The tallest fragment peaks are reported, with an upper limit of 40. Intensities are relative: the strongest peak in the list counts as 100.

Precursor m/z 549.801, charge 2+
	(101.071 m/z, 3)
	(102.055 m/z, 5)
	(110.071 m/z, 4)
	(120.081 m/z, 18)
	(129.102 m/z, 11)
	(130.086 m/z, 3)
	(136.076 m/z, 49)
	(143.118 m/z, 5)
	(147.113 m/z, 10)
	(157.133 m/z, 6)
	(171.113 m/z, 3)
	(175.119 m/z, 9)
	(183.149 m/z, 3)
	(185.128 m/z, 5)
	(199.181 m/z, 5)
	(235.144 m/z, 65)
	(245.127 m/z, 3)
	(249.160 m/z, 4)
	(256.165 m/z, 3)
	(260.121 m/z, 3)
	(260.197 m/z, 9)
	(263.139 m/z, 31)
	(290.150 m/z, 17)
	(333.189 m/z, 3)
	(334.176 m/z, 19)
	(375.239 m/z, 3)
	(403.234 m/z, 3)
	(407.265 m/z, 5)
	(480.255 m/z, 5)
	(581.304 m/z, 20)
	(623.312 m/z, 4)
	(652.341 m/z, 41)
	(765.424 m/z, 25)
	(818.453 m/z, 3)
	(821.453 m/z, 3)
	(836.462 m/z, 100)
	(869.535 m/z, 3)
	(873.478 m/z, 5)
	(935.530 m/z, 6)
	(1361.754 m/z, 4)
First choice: YVALATFASR
Probability: 0.99
Close rivals: none
PTMs: none
Backbone bonds with an ion: 8 of 9
Measured neutral mass: 1097.587 Da
Annotation:
- y1 +R, 175.119
- y3 +AS, 333.189
- y4 +F, 480.255
- y5 +T, 581.304
- y6 +A, 652.341
- y7 +L, 765.424
- y8 +A, 836.462
- y9 +V, 935.530
- b2 +YV, 263.139
- b3 +A, 334.176
- y8-H2O, 818.453
- b2-H2O, 245.127
- a2, 235.144
- internal-VA-CO, 143.118
- internal-AL-CO, 157.133
- internal-VA, 171.113
- internal-AL, 185.128
- internal-ALA, 256.165
- imm. F, 120.081
- imm. Y, 136.076

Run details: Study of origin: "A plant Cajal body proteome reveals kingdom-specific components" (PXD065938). The analysed material came from Nicotiana benthamiana. Formaldehyde-fixed leaves; FANS then FAPS of CoilinA-GFP particles, ultracentrifugation; or TurboID biotin labelling with streptavidin enrichment. SDS-PAGE in-gel digestion, C18 StageTips; nanoLC-MS/MS on Exploris 480 (top20 HCD) or Q Exactive HF (top7). Experimental condition: material: leaf nuclear fractions and isolated Cajal bodies; extract: fluorescence-activated sorted nuclei and particles, crosslink reversed; method: label-free, Orbitrap Exploris 480, top20 HCD; pooled peak list. Proteins were proteolysed with trypsin. Charge deconvolution was applied to those fragments whose charge was readable.